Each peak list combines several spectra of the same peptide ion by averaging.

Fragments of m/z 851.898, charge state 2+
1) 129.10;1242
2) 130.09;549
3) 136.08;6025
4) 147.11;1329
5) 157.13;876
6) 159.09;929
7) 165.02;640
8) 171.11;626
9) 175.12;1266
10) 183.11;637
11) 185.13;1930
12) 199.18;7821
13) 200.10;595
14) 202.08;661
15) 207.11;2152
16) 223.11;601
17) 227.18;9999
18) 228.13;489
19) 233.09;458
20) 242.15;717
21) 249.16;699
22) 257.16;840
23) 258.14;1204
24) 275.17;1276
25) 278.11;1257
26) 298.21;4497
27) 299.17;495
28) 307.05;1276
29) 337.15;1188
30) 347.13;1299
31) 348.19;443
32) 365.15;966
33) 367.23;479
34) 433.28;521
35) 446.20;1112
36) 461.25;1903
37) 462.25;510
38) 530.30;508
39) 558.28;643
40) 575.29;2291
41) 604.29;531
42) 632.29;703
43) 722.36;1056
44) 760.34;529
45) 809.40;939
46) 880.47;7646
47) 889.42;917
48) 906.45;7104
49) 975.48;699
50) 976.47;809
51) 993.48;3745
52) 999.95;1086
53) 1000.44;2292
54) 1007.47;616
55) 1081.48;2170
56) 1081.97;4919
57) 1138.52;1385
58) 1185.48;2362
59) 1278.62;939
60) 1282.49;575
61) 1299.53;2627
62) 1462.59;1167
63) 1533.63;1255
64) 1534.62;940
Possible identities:
* LLAYNC[Dioxidation]SPSFNWQK: very strong
Mods: dioxidation on C6
Formula: C77H111N19O23S
Cleavages seen: 10 of 13
From protein: Isocitrate lyase (aceA, P0A9G6)
Position in protein: 313-326
Organism: Escherichia coli
Order not fixed by the main ion series: Y4-C6
Identified fragments:
b2 227.18
a2 199.18
y7 906.45
Imm-Y 136.08
b3 298.21
y8 993.48
y4 575.29
int LA 185.13
y3 461.25
y1 147.11
y2 275.17
int YN 278.11
y1-H2O 129.10
y2-NH3 258.14
int PSFN 446.20
y5 722.36
y6 809.40
Imm-W 159.09
y7-NH3 889.42
int LA-CO 157.13
y2-H2O 257.16
y8-H2O 13C 976.47
int PSFNW 632.29
y8-H2O 975.48
y1-NH3 130.09
int PSFNWQ 760.34
y3 13C 462.25
int LAY 348.19

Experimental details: The sample was taken from Escherichia coli. Acquired with HCD fragmentation.